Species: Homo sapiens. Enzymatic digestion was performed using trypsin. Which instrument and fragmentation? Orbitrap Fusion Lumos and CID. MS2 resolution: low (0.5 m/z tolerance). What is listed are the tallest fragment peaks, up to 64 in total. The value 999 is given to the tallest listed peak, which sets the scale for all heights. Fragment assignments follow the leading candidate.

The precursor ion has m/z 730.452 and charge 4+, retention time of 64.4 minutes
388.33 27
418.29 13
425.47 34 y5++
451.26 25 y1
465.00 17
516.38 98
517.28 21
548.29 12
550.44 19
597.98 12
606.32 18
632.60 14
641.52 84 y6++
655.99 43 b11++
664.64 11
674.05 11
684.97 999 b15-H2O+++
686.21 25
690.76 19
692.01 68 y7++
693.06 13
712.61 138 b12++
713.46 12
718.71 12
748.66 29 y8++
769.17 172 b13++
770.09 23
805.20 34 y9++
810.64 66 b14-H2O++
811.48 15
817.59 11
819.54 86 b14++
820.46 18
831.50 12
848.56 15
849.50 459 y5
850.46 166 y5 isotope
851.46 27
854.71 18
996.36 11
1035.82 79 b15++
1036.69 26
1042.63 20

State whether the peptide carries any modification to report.
Yes, the peptide is modified: a TMTpro tag on the N-terminus, a TMTpro tag on K15 and a TMTpro tag on K20.

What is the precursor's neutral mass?
The expression (m/z − 1.00728) × 4 evaluates to 2917.779 Da.

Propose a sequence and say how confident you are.
(tmtpro)-HLAGSASPSVVLITK(tmtpro)PTTVK(tmtpro), 0.99

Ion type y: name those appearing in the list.
y1, y5, y6, y7, y8 and y9.